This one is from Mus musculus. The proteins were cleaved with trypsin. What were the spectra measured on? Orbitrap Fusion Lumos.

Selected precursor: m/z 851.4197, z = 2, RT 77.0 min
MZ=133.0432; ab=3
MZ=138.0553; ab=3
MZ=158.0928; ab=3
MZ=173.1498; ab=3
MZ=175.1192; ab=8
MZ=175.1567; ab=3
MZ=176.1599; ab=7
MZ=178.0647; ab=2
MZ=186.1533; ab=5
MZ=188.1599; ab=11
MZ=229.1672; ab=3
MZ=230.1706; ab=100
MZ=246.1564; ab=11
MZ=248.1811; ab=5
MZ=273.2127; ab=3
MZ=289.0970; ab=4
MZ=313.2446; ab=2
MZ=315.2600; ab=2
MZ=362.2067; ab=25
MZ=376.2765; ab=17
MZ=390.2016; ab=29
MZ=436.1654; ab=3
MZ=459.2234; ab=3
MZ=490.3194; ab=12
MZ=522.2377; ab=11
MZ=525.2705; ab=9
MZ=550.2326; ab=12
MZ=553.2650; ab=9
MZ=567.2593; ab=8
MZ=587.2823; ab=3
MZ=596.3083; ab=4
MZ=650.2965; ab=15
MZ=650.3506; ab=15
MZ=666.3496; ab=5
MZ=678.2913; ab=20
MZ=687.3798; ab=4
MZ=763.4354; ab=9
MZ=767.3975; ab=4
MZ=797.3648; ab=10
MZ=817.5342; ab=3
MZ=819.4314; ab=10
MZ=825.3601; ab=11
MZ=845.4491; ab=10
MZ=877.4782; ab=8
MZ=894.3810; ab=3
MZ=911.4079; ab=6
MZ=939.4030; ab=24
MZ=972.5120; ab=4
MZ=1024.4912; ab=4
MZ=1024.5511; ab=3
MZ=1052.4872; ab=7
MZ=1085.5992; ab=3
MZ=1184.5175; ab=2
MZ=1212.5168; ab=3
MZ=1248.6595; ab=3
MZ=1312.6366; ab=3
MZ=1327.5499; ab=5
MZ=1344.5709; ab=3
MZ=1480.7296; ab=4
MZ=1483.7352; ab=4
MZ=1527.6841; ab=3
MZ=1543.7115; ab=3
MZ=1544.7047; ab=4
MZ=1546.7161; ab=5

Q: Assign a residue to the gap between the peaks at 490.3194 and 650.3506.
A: The step is 160.0312; cysteine (C) with carbamidomethylation has residue mass 160.0306 and matches it.

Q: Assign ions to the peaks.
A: y1 (376.2765); y2 (490.3194); y3 (650.3506); y4 (763.4354); y5 (877.4782); y6 (1024.5511); y8 (1312.6366); b1 (390.2016); b2 (550.2326); b3 (678.2913); b4 (825.3601); b5 (939.4030); b6 (1052.4872); b7 (1212.5168); a1 (362.2067); a2 (522.2377); a3 (650.2965); a4 (797.3648); a5 (911.4079); a6 (1024.4912); a7 (1184.5175); internal-C[+57.0215]Q (289.0970); internal-C[+57.0215]QF (436.1654); Imm-C(cam) (133.0432); tag ion (230.1706)

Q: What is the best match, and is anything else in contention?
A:
#1 [+229.1629]-C[+57.0215]C[+57.0215]QFNLC[+57.0215]NK[+229.1629] (99%)